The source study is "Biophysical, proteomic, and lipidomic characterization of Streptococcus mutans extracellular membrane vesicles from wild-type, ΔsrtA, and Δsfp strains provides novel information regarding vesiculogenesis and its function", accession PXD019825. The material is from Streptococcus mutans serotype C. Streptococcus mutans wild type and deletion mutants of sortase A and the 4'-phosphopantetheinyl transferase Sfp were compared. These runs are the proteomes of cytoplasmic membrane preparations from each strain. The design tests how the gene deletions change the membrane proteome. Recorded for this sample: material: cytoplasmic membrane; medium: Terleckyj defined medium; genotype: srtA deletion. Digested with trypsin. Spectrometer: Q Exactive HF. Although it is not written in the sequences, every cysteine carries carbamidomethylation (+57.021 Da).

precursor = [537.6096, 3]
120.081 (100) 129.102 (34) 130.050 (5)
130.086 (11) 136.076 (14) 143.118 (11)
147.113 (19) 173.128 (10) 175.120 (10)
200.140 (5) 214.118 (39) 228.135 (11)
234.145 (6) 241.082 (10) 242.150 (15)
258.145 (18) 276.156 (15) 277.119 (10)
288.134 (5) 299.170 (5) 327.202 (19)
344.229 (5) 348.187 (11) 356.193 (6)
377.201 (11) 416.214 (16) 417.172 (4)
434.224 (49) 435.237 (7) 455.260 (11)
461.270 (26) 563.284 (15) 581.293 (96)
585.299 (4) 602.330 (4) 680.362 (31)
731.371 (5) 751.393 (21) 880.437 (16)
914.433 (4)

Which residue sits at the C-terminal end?
Lysine, written K.

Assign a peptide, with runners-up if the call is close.
VNLQFEEAVFGTEK
Confidence: very strong, 99%
Alternatives: n/a

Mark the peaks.
120.081  immonium F
129.102  y1-18
130.086  y1-17
147.113  y1
200.140  internal NL-28
214.118  b2
228.135  internal NL
242.150  internal LQ
258.145  y2-18
276.156  y2
277.119  internal FE
327.202  b3
356.193  internal NLQ
377.201  y3
416.214  y4-18
434.224  y4
455.260  b4
563.284  y5-18
581.293  y5
585.299  b5-17
602.330  b5
680.362  y6
731.371  b6
751.393  y7
880.437  y8
914.433  b8-17

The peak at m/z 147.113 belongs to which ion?
Assignment for m/z 147.113: y1, i.e. the last residue (K), charge 1+.